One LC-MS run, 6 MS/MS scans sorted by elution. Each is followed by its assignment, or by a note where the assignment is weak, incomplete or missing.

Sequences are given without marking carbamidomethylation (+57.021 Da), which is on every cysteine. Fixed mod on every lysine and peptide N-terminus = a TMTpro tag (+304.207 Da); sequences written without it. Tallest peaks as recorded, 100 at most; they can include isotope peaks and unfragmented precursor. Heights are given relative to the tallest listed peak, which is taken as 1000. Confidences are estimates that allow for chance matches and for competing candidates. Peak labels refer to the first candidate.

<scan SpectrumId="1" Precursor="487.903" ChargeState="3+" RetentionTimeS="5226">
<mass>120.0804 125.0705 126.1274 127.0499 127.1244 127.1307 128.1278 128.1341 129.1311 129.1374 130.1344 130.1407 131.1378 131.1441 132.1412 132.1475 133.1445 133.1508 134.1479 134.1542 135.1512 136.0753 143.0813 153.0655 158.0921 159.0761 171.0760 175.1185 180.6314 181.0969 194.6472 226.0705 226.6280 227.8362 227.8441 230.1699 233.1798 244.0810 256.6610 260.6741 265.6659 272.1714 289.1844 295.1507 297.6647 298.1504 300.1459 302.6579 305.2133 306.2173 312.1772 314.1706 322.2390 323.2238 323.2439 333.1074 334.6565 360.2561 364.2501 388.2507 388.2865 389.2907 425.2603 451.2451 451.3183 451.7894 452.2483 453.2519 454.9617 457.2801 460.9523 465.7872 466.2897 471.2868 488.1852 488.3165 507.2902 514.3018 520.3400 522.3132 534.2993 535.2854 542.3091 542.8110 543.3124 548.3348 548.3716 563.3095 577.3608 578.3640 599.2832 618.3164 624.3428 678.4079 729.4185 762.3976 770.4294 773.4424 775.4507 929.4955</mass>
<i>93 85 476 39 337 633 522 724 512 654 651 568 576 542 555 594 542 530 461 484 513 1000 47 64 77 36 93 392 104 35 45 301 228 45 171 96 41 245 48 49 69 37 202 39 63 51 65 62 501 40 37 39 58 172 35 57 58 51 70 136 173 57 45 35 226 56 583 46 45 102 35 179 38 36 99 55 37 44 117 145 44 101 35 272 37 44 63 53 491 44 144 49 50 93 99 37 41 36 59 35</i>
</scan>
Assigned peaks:
| m/z | ion |
|---|---|
| 451.32 | y1+ |
| 618.32 | y2+ |
| 452.25 | b1+ |
| 599.28 | b2+ |
| 520.34 | y2-H3PO4+ |
| 260.67 | y2-H3PO4++ |
| 577.36 | y3-H3PO4+ |
| 289.18 | y3-H3PO4++ |
| 678.41 | y4-H3PO4+ |
| 535.29 | b2-CH4SO+ |
| 305.21 | tag ion |
| 126.13 | reporter |
| 127.12 | reporter |
| 127.13 | reporter |
| 128.13 | reporter |
| 128.13 | reporter |
| 129.13 | reporter |
| 129.14 | reporter |
| 130.13 | reporter |
| 130.14 | reporter |
| 131.14 | reporter |
| 131.14 | reporter |
| 132.14 | reporter |
| 132.15 | reporter |
| 133.14 | reporter |
| 133.15 | reporter |
| 134.15 | reporter |
| 134.15 | reporter |
| 135.15 | reporter |
| 306.22 | tag ion 13C |
| 453.25 | b1+ 13C |
| 578.36 | y3-H3PO4+ 13C |
Match: M(+15.99)M(+15.99)STGS(+79.97)K
Estimated confidence: 0.99
Mods: oxidation on M1, oxidation on M2 and phosphorylation on S6
Theoretical neutral mass: 1460.6901 Da

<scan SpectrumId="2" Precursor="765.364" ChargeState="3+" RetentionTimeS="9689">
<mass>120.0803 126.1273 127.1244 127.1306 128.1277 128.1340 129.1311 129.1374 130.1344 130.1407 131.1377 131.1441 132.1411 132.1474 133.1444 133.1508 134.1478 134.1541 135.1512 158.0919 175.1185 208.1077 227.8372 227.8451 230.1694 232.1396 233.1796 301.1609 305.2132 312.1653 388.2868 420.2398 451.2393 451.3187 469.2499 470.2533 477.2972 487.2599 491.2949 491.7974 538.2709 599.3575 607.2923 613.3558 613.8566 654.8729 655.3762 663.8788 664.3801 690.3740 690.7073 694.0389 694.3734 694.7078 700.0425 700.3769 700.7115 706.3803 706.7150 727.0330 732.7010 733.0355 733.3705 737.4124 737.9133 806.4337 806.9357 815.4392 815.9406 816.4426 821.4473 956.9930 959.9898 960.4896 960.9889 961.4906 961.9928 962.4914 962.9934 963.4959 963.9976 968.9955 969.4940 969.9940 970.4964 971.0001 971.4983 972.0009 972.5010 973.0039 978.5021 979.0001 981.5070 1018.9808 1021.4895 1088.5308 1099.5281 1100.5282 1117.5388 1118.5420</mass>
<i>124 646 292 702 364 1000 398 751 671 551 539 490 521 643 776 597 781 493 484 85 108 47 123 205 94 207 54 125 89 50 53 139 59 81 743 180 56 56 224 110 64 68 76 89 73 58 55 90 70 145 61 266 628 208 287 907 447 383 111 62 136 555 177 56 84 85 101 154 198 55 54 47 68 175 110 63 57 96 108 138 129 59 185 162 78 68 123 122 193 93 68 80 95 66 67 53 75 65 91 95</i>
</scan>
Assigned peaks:
| m/z | ion |
|---|---|
| 175.12 | y1+ |
| 232.14 | y2+ |
| 420.24 | b1+ |
| 491.29 | b3++ |
| 613.36 | b5++ |
| 663.88 | b6++ |
| 737.41 | b7++ |
| 158.09 | y1-NH3+ |
| 301.16 | y3-H3PO4+ |
| 469.25 | y5-H3PO4+ |
| 654.87 | b6-H2O++ |
| 815.44 | b9-H3PO4++ |
| 732.70 | precursor-H3PO4+++ |
| 120.08 | imm(F) |
| 305.21 | tag ion |
| 126.13 | reporter |
| 127.12 | reporter |
| 127.13 | reporter |
| 128.13 | reporter |
| 128.13 | reporter |
| 129.13 | reporter |
| 129.14 | reporter |
| 130.13 | reporter |
| 130.14 | reporter |
| 131.14 | reporter |
| 131.14 | reporter |
| 132.14 | reporter |
| 132.15 | reporter |
| 133.14 | reporter |
| 133.15 | reporter |
| 134.15 | reporter |
| 134.15 | reporter |
| 135.15 | reporter |
| 470.25 | y5-H3PO4+ 13C |
| 491.80 | b3++ 13C |
| 613.86 | b5++ 13C |
| 655.38 | b6-H2O++ 13C |
| 664.38 | b6++ 13C |
| 737.91 | b7++ 13C |
| 815.94 | b9-H3PO4++ 13C |
| 816.44 | b9-H3PO4++ 13C2 |
Match: DKEPFTFSS(+79.97)PAS(+79.97)GR
Estimated confidence: 0.80
Alternatives: DKEPFTFS(+79.97)SPAS(+79.97)GR (0.10); DKEPFT(+79.97)FSSPAS(+79.97)GR (0.05)

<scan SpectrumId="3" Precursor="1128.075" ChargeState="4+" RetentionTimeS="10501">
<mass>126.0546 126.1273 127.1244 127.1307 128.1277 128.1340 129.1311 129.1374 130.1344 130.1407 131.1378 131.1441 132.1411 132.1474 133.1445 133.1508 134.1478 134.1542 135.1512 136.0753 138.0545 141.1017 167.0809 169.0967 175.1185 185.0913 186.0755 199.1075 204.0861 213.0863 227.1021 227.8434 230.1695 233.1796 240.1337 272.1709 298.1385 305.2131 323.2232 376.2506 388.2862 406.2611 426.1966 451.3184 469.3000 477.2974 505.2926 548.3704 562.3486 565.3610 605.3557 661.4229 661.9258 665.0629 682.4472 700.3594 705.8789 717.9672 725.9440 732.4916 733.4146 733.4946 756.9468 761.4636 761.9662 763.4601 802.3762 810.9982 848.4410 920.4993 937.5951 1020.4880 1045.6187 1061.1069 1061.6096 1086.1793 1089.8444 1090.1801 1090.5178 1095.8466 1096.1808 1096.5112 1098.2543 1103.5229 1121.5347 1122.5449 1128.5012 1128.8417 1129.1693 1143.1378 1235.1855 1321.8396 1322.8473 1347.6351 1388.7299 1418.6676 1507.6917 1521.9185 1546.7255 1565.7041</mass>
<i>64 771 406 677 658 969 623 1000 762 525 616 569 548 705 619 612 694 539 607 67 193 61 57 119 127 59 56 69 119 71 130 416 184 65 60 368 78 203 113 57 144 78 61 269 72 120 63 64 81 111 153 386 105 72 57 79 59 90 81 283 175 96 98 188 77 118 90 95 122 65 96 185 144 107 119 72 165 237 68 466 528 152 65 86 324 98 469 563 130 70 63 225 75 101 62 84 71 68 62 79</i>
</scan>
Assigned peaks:
| m/z | ion |
|---|---|
| 451.32 | y1+ |
| 565.36 | y2+ |
| 1321.84 | y6+ |
| 661.42 | y6++ |
| 725.94 | y7++ |
| 1521.92 | y8+ |
| 761.46 | y8++ |
| 811.00 | y9++ |
| 1061.11 | y14++ |
| 406.26 | b1+ |
| 477.30 | b2+ |
| 605.36 | b3+ |
| 733.41 | b4+ |
| 298.14 | internal PEA |
| 426.20 | internal PEAQ |
| 136.08 | imm(Y) |
| 305.21 | tag ion |
| 126.13 | reporter |
| 127.12 | reporter |
| 127.13 | reporter |
| 128.13 | reporter |
| 128.13 | reporter |
| 129.13 | reporter |
| 129.14 | reporter |
| 130.13 | reporter |
| 130.14 | reporter |
| 131.14 | reporter |
| 131.14 | reporter |
| 132.14 | reporter |
| 132.15 | reporter |
| 133.14 | reporter |
| 133.15 | reporter |
| 134.15 | reporter |
| 134.15 | reporter |
| 135.15 | reporter |
| 661.93 | y6++ 13C |
| 761.97 | y8++ 13C |
| 1061.61 | y14++ 13C |
| 1322.85 | y6+ 13C |
Match: TAQQNGDT(+79.97)PEAQGLDITTYGESNLVAEPQKVNK
Estimated confidence: 0.75
Alternatives: TAQQNGDTPEAQGLDIT(+79.97)TYGESNLVAEPQKVNK (0.05); TAQQNGDTPEAQGLDITT(+79.97)YGESNLVAEPQKVNK (0.05)

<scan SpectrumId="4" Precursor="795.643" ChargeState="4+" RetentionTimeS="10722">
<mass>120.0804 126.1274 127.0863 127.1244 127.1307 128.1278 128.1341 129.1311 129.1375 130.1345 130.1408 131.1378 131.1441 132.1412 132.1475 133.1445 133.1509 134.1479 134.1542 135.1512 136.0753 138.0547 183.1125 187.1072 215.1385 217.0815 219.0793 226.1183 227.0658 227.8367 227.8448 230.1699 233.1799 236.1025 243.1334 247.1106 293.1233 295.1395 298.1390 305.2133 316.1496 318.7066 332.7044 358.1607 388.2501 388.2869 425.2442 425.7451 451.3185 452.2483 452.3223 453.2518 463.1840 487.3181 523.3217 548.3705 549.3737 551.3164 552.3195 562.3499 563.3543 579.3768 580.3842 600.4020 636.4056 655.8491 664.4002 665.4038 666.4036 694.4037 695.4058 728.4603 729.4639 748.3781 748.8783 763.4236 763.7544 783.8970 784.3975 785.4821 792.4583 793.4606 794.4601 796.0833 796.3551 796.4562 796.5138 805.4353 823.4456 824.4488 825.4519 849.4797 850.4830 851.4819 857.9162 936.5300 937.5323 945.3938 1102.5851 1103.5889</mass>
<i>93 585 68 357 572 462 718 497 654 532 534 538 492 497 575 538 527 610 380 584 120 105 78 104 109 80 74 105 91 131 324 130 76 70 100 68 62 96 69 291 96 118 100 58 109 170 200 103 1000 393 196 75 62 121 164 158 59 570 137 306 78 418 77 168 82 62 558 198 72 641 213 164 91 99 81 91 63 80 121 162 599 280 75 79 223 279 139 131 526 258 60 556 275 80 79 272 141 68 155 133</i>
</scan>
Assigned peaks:
| m/z | ion |
|---|---|
| 451.32 | y1+ |
| 579.38 | y2+ |
| 694.40 | y3+ |
| 823.45 | y4+ |
| 936.53 | y5+ |
| 452.25 | b1+ |
| 551.32 | b2+ |
| 664.40 | b3+ |
| 792.46 | b4+ |
| 849.48 | b5+ |
| 562.35 | y2-NH3+ |
| 805.44 | y4-H2O+ |
| 487.32 | b2-CH4SO+ |
| 600.40 | b3-CH4SO+ |
| 728.46 | b4-CH4SO+ |
| 785.48 | b5-CH4SO+ |
| 1102.59 | b8-H3PO4+ |
| 523.32 | a2+ |
| 636.41 | a3+ |
| 215.14 | internal LE-CO |
| 217.08 | internal TD |
| 219.08 | internal AM(+15.99) |
| 226.12 | internal PQ |
| 243.13 | internal LE |
| 247.11 | internal M(+15.99)V |
| 298.14 | internal VTD-H2O |
| 316.15 | internal VTD |
| 358.16 | internal LED |
| 463.18 | internal M(+15.99)VTD |
| 305.21 | tag ion |
| 126.13 | reporter |
| 127.12 | reporter |
| 127.13 | reporter |
| 128.13 | reporter |
| 128.13 | reporter |
| 129.13 | reporter |
| 129.14 | reporter |
| 130.13 | reporter |
| 130.14 | reporter |
| 131.14 | reporter |
| 131.14 | reporter |
| 132.14 | reporter |
| 132.15 | reporter |
| 133.14 | reporter |
| 133.15 | reporter |
| 134.15 | reporter |
| 134.15 | reporter |
| 135.15 | reporter |
| 452.32 | y1+ 13C |
| 453.25 | b1+ 13C |
| 552.32 | b2+ 13C |
| 563.35 | y2-NH3+ 13C |
| 580.38 | y2+ 13C |
| 665.40 | b3+ 13C |
| 666.40 | b3+ 13C2 |
| 695.41 | y3+ 13C |
| 729.46 | b4-CH4SO+ 13C |
| 793.46 | b4+ 13C |
| 794.46 | b4+ 13C2 |
| 824.45 | y4+ 13C |
| 825.45 | y4+ 13C2 |
| 850.48 | b5+ 13C |
| 851.48 | b5+ 13C2 |
| 937.53 | y5+ 13C |
| 1103.59 | b8-H3PO4+ 13C |
Match: M(+15.99)VIQGPSS(+79.97)PQGEAM(+15.99)VTDVLEDQK
Estimated confidence: 0.75
Alternatives: M(+15.99)VIQGPS(+79.97)SPQGEAM(+15.99)VTDVLEDQK (0.20)

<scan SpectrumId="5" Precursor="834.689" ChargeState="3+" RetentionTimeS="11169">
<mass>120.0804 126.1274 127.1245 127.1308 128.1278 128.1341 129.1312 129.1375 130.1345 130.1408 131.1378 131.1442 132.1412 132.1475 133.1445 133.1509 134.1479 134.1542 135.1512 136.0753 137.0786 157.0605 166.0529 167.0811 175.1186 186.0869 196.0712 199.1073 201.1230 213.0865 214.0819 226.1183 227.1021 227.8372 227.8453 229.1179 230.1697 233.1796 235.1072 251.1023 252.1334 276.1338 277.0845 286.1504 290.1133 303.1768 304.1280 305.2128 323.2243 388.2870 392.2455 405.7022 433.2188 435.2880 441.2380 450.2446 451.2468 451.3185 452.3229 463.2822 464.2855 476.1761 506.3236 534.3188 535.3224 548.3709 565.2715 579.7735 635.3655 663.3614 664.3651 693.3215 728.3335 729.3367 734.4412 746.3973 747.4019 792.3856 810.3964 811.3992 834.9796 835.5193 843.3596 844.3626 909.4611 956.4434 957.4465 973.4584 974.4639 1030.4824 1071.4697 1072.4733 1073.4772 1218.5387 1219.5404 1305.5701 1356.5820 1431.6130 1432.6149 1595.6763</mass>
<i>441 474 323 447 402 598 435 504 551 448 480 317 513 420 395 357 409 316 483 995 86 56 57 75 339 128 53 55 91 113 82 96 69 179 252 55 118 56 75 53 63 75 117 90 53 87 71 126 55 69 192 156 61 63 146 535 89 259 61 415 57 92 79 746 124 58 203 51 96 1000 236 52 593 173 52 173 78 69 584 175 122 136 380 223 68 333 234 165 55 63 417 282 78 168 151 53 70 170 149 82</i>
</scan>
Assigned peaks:
| m/z | ion |
|---|---|
| 175.12 | y1+ |
| 303.18 | y2+ |
| 450.24 | y3+ |
| 565.27 | y4+ |
| 728.33 | y5+ |
| 843.36 | y6+ |
| 956.44 | y7+ |
| 1071.47 | y8+ |
| 1218.54 | y9+ |
| 1305.57 | y10+ |
| 392.25 | b1+ |
| 463.28 | b2+ |
| 534.32 | b3+ |
| 663.36 | b4+ |
| 810.40 | b5+ |
| 973.46 | b6+ |
| 1030.48 | b7+ |
| 286.15 | y2-NH3+ |
| 433.22 | y3-NH3+ |
| 1431.61 | y12-H3PO4+ |
| 746.40 | b5-CH4SO+ |
| 792.39 | b5-H2O+ |
| 909.46 | b6-CH4SO+ |
| 435.29 | a2+ |
| 506.32 | a3+ |
| 635.37 | a4+ |
| 201.12 | internal DL-CO |
| 229.12 | internal DL |
| 235.11 | internal SF |
| 276.13 | internal FQ |
| 277.08 | internal EM(+15.99) |
| 120.08 | imm(F) |
| 136.08 | imm(Y) |
| 305.21 | tag ion |
| 126.13 | reporter |
| 127.12 | reporter |
| 127.13 | reporter |
| 128.13 | reporter |
| 128.13 | reporter |
| 129.13 | reporter |
| 129.14 | reporter |
| 130.13 | reporter |
| 130.14 | reporter |
| 131.14 | reporter |
| 131.14 | reporter |
| 132.14 | reporter |
| 132.15 | reporter |
| 133.14 | reporter |
| 133.15 | reporter |
| 134.15 | reporter |
| 134.15 | reporter |
| 135.15 | reporter |
| 137.08 | imm(Y) 13C |
| 451.25 | y3+ 13C |
| 464.29 | b2+ 13C |
| 535.32 | b3+ 13C |
| 664.37 | b4+ 13C |
| 729.34 | y5+ 13C |
| 747.40 | b5-CH4SO+ 13C |
| 811.40 | b5+ 13C |
| 844.36 | y6+ 13C |
| 957.45 | y7+ 13C |
| 974.46 | b6+ 13C |
| 1072.47 | y8+ 13C |
| 1073.48 | y8+ 13C2 |
| 1219.54 | y9+ 13C |
| 1432.61 | y12-H3PO4+ 13C |
Match: SAAEM(+15.99)YGS(+79.97)SFDLDYDFQR
Estimated confidence: 0.90
Alternatives: SAAEM(+15.99)YGSS(+79.97)FDLDYDFQR (0.05)
Mods: oxidation on M5 and phosphorylation on S8
Theoretical neutral mass: 2501.0419 Da

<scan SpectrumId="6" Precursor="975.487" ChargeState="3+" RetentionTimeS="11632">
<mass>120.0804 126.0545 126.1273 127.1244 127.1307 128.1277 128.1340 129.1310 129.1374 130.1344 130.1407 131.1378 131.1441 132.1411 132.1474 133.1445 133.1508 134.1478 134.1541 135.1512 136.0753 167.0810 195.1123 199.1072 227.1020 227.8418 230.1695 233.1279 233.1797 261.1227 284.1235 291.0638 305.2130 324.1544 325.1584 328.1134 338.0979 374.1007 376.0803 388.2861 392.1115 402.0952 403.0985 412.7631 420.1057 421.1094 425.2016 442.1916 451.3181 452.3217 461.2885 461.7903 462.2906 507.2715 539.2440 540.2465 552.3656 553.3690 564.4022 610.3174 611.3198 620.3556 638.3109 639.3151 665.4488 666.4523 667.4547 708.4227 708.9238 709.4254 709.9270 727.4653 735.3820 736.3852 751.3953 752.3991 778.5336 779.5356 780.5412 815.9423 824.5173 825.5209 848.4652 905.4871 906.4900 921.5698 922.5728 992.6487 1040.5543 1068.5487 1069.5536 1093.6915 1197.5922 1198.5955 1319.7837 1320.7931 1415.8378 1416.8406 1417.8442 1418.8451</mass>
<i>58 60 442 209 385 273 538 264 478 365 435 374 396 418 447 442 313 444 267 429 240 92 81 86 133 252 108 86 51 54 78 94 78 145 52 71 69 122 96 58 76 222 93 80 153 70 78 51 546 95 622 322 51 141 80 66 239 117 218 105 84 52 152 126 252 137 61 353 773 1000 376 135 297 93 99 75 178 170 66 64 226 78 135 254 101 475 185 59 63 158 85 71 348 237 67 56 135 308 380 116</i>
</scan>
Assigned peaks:
| m/z | ion |
|---|---|
| 451.32 | y1+ |
| 564.40 | y2+ |
| 727.47 | y3+ |
| 824.52 | y4+ |
| 412.76 | y4++ |
| 921.57 | y5+ |
| 461.29 | y5++ |
| 507.27 | b2+ |
| 620.36 | b3+ |
| 735.38 | b4+ |
| 848.47 | b5+ |
| 905.49 | b6+ |
| 1068.55 | b7+ |
| 1197.59 | b8+ |
| 1040.55 | a7+ |
| 284.12 | internal PEG |
| 442.19 | internal PEGSA |
| 136.08 | imm(Y) |
| 305.21 | tag ion |
| 126.13 | reporter |
| 127.12 | reporter |
| 127.13 | reporter |
| 128.13 | reporter |
| 128.13 | reporter |
| 129.13 | reporter |
| 129.14 | reporter |
| 130.13 | reporter |
| 130.14 | reporter |
| 131.14 | reporter |
| 131.14 | reporter |
| 132.14 | reporter |
| 132.15 | reporter |
| 133.14 | reporter |
| 133.15 | reporter |
| 134.15 | reporter |
| 134.15 | reporter |
| 135.15 | reporter |
| 452.32 | y1+ 13C |
| 461.79 | y5++ 13C |
| 462.29 | y5++ 13C2 |
| 736.39 | b4+ 13C |
| 825.52 | y4+ 13C |
| 906.49 | b6+ 13C |
| 922.57 | y5+ 13C |
| 1069.55 | b7+ 13C |
| 1198.60 | b8+ 13C |
Match: SDLDLGYEPEGSAS(+79.97)PTPPYLK
Estimated confidence: 0.95
Mods: phosphorylation on S14
Theoretical neutral mass: 2923.4389 Da

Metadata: The origin of the sample is Homo sapiens. Recorded for this sample: method: TMTpro 18-plex, Orbitrap HCD MS2. Protease used: trypsin. MS/MS fragmentation: HCD.